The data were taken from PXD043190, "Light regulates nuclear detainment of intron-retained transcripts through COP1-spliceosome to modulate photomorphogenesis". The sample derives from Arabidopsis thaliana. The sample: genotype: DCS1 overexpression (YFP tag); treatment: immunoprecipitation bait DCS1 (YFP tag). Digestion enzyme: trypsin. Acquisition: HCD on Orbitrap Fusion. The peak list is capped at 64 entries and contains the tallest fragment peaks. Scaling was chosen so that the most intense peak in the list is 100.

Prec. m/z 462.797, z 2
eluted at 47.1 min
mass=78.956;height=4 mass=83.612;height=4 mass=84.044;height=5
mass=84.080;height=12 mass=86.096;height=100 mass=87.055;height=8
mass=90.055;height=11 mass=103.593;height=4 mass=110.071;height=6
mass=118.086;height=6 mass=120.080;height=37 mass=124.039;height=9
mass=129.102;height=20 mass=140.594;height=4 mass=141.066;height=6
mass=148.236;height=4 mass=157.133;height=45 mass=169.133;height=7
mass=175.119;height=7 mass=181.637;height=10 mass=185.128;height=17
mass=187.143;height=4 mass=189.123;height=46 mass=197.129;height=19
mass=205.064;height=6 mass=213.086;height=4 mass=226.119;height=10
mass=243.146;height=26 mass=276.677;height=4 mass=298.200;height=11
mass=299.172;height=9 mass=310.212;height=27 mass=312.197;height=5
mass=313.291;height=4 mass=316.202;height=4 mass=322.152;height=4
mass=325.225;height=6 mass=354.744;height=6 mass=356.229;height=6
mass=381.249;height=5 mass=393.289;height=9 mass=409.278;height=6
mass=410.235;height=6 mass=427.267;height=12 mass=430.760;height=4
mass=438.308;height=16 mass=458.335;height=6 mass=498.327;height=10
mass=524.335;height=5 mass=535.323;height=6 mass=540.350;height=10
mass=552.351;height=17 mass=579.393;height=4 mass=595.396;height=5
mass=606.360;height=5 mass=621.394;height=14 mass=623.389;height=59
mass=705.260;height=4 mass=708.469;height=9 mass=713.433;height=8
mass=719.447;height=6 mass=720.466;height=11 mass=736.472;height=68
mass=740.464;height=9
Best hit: ALNKPVIVA - firm
Mods: none | Chemical formula: C43H77N11O11 | Cleavages seen: 6 of 8 | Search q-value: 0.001 | Neutral mass: 923.579 Da | Specificity: one end was not made by the enzyme | Residues the ladder does not order: A1-L2, P5-V6
What each peak is: imm K-NH3 = 84.080; imm L/I = 86.096; imm N = 87.055; y1+ = 90.055; a2+ = 157.133; int(PV-CO) = 169.133; b2+ = 185.128; y2+ = 189.123; int(PV) = 197.129; int(NK) = 243.146; b3+ = 299.172; int(PVI) = 310.212; b6++ = 312.197; int(KPV) = 325.225; int(LNK) = 356.229; int(PVIV) = 409.278; b4-NH3+ = 410.235; b4+ = 427.267; int(KPVI) = 438.308; y5+ = 498.327; a6+ = 595.396; b6-NH3+ = 606.360; b6+ = 623.389; b7-NH3+ = 719.447; b7+ = 736.472; y7+ = 740.464